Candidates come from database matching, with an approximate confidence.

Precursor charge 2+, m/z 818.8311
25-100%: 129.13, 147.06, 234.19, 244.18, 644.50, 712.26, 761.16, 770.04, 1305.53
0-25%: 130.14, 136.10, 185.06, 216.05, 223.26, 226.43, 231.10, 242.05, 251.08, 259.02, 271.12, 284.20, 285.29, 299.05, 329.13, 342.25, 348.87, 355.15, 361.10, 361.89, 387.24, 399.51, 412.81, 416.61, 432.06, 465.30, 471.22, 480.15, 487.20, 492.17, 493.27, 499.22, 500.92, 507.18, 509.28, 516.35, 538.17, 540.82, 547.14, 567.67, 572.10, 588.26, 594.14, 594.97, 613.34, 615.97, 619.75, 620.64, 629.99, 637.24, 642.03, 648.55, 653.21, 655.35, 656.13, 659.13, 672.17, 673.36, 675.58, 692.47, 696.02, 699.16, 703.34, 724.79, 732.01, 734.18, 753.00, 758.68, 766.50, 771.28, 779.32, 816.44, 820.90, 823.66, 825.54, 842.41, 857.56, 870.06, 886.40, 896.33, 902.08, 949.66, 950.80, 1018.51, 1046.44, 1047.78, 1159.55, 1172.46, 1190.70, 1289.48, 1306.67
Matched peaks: 147.06 y1 | 234.19 y2 | 493.27 y5 | 734.18 b7 | 129.13 y1-H2O | 712.26 y14-H3PO4++ | 299.05 b3-H2O | 1046.44 b10-H3PO4 | 1305.53 b13-H3PO4 | 770.04 precursor-H3PO4++ | 1306.67 b13-H3PO4 iso1
Peptide call: DNSFRGGS[Phospho]GWGSDSK, 50%; or DNSFRGGSGWGS[Phospho]DSK, 35%; or DNS[Phospho]FRGGSGWGSDSK, 10%
Taxon: Saccharomyces cerevisiae

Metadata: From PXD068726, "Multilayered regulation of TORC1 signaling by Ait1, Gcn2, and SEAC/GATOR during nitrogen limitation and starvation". The analysed material came from Saccharomyces cerevisiae. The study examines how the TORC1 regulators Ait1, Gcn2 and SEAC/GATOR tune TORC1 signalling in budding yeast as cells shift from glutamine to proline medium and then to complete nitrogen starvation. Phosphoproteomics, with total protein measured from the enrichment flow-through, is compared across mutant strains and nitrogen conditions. Digestion was done with trypsin. Data were collected on Orbitrap Fusion Lumos. The fragment scans are low resolution (about ±0.5 m/z).